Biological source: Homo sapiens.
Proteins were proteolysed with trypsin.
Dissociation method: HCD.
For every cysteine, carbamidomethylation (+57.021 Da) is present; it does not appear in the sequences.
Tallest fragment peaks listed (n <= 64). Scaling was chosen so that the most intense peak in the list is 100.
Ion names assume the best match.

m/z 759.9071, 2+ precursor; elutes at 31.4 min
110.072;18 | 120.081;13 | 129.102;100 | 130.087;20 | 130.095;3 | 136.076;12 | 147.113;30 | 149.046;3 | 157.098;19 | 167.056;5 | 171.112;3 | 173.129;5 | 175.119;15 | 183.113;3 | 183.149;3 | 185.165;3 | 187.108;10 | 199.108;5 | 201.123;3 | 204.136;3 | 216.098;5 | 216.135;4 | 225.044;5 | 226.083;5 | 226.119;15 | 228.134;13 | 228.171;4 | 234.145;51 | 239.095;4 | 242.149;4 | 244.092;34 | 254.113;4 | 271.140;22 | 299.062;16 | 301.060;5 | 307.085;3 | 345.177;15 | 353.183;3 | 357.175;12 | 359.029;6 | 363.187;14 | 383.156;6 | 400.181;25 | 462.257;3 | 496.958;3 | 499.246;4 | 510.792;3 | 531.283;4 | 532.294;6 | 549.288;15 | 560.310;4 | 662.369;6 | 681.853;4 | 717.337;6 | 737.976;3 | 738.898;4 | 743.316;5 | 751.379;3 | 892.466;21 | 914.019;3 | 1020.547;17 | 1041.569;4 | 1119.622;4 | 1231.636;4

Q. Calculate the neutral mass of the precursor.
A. Neutral mass = 2 × (m/z − 1.00728) = 1517.800 Da.

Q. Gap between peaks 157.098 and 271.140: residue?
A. The step is 114.042; asparagine (N) has residue mass 114.043 and matches it.

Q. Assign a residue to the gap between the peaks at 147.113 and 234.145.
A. The peaks are 87.032 apart, matching serine (S) with residue mass 87.032.

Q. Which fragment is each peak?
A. {"y1": 147.113, "y2": 234.145, "y3": 363.187, "y4": 462.257, "y5": 549.288, "y6": 662.369, "y8": 892.466, "y9": 1020.547, "y9 2+": 510.792, "y10": 1119.622, "y10 2+": 560.310, "y12 2+": 681.853, "b1": 157.098, "b2": 271.140, "b3": 400.181, "b4": 499.246, "y1-NH3": 130.087, "y2-H2O": 216.135, "y3-H2O": 345.177, "y5-H2O": 531.283, "y11-NH3": 1231.636, "b2-NH3": 254.113, "b3-NH3": 383.156, "a1": 129.102, "prec-NH3 2+": 751.379, "int(IS-CO)": 173.129, "int(IS-H2O)": 183.113, "int(SV)": 187.108, "int(IS)": 201.123, "int(NE-CO)": 216.098, "int(NE-H2O)": 226.083, "int(VK)": 228.171, "int(NE)": 244.092}

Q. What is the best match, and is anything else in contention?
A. (+43.01)-INEVKTEISVESK (confidence 99%)